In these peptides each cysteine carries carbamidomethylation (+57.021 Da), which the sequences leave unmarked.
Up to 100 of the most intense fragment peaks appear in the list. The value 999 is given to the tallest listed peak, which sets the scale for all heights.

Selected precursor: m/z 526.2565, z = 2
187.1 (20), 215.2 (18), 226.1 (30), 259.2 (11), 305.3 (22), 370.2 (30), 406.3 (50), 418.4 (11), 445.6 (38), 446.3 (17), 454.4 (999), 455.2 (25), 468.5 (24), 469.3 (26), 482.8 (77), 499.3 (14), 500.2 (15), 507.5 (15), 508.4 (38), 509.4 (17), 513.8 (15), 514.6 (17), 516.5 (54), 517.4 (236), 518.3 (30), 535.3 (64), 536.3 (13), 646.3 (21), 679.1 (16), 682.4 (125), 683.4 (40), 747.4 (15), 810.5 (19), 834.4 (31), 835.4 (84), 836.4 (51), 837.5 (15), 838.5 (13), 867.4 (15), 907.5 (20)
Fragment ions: y(3) 305.3, y(4) 406.3, y(5) 535.3, y(6) 682.4, y(8)++ 454.4, y(9)++ 482.8, b(4) 370.2, b(6) 646.3, b(7) 747.4, b(8) 834.4, y(5) M+1 536.3, y(6) M+1 683.4
Leading candidate: SGPQFETSAK
Assignment confidence: 99%
Molecular formula: C45H70N12O17 | Monoisotopic mass: 1050.4982 Da | Intensity explained: 62% | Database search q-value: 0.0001

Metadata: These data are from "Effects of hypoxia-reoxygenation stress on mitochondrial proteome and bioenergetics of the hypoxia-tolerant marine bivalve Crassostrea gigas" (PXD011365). The sample analysed here came from Magallana gigas. Conditions of this sample: material: gill mitochondria; extract: phosphoprotein-enriched mitochondrial proteins. Proteolytic enzyme: trypsin. How were the ions fragmented? By CID. MS2 resolution: low (0.5 m/z tolerance).